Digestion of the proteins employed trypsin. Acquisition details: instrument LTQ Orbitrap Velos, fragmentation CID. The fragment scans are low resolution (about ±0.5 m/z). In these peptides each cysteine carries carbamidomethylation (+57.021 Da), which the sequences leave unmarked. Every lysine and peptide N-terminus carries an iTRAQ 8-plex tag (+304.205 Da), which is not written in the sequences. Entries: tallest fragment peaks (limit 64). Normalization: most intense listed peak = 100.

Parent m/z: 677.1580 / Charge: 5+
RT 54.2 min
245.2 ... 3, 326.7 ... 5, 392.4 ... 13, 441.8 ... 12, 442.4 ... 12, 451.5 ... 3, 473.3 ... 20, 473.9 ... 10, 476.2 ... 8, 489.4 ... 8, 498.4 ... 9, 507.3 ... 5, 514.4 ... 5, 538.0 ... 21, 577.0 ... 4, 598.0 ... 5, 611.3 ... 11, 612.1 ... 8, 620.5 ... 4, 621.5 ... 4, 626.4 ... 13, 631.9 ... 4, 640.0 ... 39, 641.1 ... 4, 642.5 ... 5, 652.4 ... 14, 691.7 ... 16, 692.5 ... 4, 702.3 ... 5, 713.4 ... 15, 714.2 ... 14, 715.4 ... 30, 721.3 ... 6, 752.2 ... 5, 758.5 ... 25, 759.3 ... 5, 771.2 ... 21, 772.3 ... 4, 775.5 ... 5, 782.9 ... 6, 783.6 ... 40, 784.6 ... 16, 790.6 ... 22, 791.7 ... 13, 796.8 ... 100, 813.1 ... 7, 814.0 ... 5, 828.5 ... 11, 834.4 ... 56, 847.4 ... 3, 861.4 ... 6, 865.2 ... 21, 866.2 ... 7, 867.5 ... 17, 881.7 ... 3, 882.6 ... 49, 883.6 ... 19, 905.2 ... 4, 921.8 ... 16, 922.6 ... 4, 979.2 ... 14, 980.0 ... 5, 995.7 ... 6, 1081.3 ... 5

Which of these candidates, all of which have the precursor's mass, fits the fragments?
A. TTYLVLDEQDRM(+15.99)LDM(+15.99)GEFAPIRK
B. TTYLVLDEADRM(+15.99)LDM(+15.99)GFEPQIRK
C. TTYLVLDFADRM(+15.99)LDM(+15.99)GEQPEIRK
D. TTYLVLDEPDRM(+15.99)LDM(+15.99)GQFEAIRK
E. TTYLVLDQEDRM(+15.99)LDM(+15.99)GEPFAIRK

Chosen: B (TTYLVLDEADRM(+15.99)LDM(+15.99)GFEPQIRK). b and y ions matched in the spectrum: 13 for A, 25 for B, 12 for C, 15 for D and 14 for E.

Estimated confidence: confident, 99%
Matched peaks: y1+ +K (451.5), y5++ (473.3), y6++ +E (538.0), y7++ +F (611.3), y8++ +G (640.0), y10++ +DM(+15.99) (771.2), y14+++ (691.7), y15+++ +A (715.4), y17+++ +DE (796.8), y18+++ +L (834.4), y19+++ +V (867.5), b2+ +TT (507.3), b4+ +YL (783.6), b4++ (392.4), b5+ +V (882.6), b5++ (441.8), b6+ +L (995.7), b6++ (498.4), b12++ (865.2), b13++ +L (921.8), b2-H2O+ (489.4), b3-H2O+ (652.4), y9++ or b10++ (713.4), y13++ or b14++ (979.2), b4+ M+1 (784.6), b5+ M+1 (883.6)